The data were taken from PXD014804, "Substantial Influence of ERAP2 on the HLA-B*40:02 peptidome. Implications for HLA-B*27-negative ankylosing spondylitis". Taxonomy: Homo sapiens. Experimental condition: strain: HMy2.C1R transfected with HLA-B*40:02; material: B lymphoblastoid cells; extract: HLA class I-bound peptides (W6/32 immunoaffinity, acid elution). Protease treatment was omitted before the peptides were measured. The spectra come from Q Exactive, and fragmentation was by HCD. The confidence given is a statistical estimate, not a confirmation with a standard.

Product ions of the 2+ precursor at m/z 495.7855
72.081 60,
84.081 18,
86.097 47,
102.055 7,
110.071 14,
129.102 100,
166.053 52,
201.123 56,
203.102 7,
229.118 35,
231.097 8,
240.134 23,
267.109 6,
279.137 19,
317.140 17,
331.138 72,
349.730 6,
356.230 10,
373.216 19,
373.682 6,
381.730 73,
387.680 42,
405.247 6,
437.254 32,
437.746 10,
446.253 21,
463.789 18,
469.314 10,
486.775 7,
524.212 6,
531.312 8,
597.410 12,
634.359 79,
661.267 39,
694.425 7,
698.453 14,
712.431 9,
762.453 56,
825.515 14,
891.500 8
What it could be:
#1 VEKGGKIIM[Oxidation]	very strong, 99%
Formula: C43H79N11O13S
Bond coverage: 5 of 8
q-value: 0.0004
Protein: Ubiquitin recognition factor in ER-associated degradation protein 1 (UFD1, Q92890)
Residues whose order the peaks leave open: G4-I7
Ions assigned: 72.081 imm. V; 84.081 imm. K-NH3; 86.097 imm. L/I; 102.055 imm. E; 166.053 y1; 201.123 a2; 229.118 b2; 279.137 y2; 349.730 y7-CH4SO^2; 356.230 internal-GGKI; 373.216 y7-NH3^2; 381.730 y7^2; 446.253 y8^2; 463.789 p-CH4SO^2; 634.359 y6; 694.425 b7-H2O; 698.453 y7-CH4SO; 712.431 b7; 762.453 y7; 825.515 b8; 891.500 y8